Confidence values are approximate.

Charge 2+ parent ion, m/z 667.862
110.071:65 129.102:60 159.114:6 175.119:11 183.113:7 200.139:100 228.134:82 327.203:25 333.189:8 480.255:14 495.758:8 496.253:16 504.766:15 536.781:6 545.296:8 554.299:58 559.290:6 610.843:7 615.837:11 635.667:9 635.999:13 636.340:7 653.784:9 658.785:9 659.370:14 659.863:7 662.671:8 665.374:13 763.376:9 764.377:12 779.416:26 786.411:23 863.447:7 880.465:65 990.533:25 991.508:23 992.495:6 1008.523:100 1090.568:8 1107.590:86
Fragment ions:
- 175.119: y1
- 333.189: y3
- 480.255: y4
- 665.374: y6
- 779.416: y7
- 880.465: y8
- 1008.523: y9
- 504.766: y9^2
- 1107.590: y10
- 554.299: y10^2
- 610.843: y11^2
- 228.134: b2
- 327.203: b3
- 495.758: y9-H2O^2
- 496.253: y9-NH3^2
- 1090.568: y10-NH3
- 545.296: y10-H2O^2
- 200.139: a2
What it could be:
- NIVQTNGKFGTR (very strong)
Elemental formula: C57H95N19O18
Calculated mass: 1333.7102 Da
Matched intensity: 65%
Bonds covered: 9 of 11
From protein: Uncharacterized protein (Amuc_1099, B2UR40)
Residues: 201-212
Precursor neutral mass: 1333.709 Da
Residues the ladder does not order: G7-K8, G10-T11

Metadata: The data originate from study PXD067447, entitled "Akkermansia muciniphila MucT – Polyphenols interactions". Organism(s): Akkermansia muciniphila ATCC BAA-835. Sample details: strain: MucT (ATCC BAA-835); material: cells; medium: basal medium; treatment: vehicle control; time: 12 h. Protease used: trypsin. The instrument in this experiment was Orbitrap Exploris 480; ions were fragmented by HCD.